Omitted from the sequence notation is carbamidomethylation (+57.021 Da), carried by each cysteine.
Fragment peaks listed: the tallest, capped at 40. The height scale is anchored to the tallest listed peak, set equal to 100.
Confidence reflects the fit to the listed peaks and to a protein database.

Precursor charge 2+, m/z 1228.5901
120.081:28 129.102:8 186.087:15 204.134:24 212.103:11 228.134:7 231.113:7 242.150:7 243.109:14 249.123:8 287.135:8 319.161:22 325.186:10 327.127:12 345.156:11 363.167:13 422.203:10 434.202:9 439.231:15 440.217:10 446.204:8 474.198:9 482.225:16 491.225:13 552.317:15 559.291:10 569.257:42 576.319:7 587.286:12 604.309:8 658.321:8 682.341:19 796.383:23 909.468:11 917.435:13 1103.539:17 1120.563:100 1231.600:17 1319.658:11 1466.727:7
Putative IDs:
1) FTNAGIAADEFAQPNLNLSYDGK (0.99)
Mods: none; Elemental formula: C109H162N28O37; Calculated mass: 2455.1656 Da; Precursor error: +0.0 ppm; Share of listed intensity explained: 89%; Cleavages seen: 15 of 22; Neutral mass: 2455.166 Da; Order taken from the database: F1-T2, A7-E10, A12-Q13, P14-N15, G22-K23
Peak identities:
120.081  immonium F
129.102  y(1)-H2O
186.087  int. NA
204.134  y(2)
212.103  int. PN
228.134  int. NL
231.113  b(2)-H2O
242.150  int. AGI
243.109  int. NAG
249.123  b(2)
287.135  int. TNA
319.161  y(3)
325.186  int. PNL
345.156  b(3)-H2O
363.167  b(3)
434.202  b(4)
439.231  int. PNLN
474.198  b(5)-NH3
482.225  y(4)
491.225  b(5)
552.317  int. PNLNL
569.257  y(5)
587.286  b(6)-NH3
604.309  b(6)
658.321  b(7)-NH3
682.341  y(6)
796.383  y(7)
909.468  y(8)
1103.539  y(10)-NH3
1120.563  y(10)
1231.600  y(11)-NH3
1319.658  y(12)
1466.727  y(13)

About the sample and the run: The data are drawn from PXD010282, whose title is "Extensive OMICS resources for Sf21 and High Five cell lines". The study covers Spodoptera frugiperda and Trichoplusia ni. Sample conditions: strain: Sf21; material: cells; extract: tryptic peptides, high pH reversed-phase prefractionated; method: MaxQuant Andromeda peak list, HCD FTMS. Enzyme: trypsin. Fragments with a clear isotope pattern were recalculated as singly charged ions.